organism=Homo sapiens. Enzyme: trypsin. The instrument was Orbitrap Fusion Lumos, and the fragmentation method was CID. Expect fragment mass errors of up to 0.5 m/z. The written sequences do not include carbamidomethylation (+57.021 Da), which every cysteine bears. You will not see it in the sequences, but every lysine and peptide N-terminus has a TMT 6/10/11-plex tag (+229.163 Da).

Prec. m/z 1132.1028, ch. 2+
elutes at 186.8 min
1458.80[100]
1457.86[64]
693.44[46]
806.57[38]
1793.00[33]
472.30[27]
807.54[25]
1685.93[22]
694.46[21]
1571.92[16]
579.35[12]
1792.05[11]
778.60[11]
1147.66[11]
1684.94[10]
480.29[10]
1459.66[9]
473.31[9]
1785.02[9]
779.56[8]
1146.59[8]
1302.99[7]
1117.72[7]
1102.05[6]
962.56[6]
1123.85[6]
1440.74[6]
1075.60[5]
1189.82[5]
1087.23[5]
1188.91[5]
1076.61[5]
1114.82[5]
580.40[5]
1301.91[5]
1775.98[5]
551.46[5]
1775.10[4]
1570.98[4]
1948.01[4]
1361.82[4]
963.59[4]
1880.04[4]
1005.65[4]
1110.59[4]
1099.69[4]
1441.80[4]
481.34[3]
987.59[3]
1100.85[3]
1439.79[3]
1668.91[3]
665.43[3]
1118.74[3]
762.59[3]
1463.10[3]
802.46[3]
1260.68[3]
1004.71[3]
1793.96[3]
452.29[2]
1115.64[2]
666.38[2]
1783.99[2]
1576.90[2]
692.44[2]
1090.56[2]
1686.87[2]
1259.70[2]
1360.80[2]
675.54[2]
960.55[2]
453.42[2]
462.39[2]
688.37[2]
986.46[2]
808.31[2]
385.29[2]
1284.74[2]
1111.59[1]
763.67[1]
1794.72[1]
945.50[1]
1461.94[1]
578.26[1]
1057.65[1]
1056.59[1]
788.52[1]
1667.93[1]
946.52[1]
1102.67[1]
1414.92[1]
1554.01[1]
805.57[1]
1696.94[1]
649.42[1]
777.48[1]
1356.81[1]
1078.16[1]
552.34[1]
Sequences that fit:
#1 SYVNLPTIALCNTDSPLR [firm]
Formula: C96[13C]4H164N25[15N]O31S
Bond coverage: 11 of 17
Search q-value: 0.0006
Peak identities: 385.29 y3; 452.29 a2; 472.30 y4; 473.31 y4 M+1; 480.29 b2; 481.34 b2 M+1; 551.46 a3; 579.35 b3; 580.40 b3 M+1; 665.43 a4; 693.44 b4; 694.46 b4 M+1; 778.60 a5; 788.52 b5-H2O; 802.46 y7; 806.57 b5; 807.54 b5 M+1; 962.56 y8; 963.59 y8 M+1; 987.59 b7-NH3; 1004.71 b7; 1075.60 y9; 1099.69 b8-H2O; 1100.85 b8-H2O M+1; 1117.72 b8; 1118.74 b8 M+1; 1146.59 y10; 1259.70 y11; 1301.91 b10; 1439.79 y13-H2O; 1440.74 y13-NH3; 1441.80 y13-NH3 M+1; 1457.86 y13; 1570.98 y14; 1684.94 y15; 1775.10 b14-NH3; 1775.98 b14-NH3 M+1; 1783.99 y16; 1792.05 b14; 1948.01 a16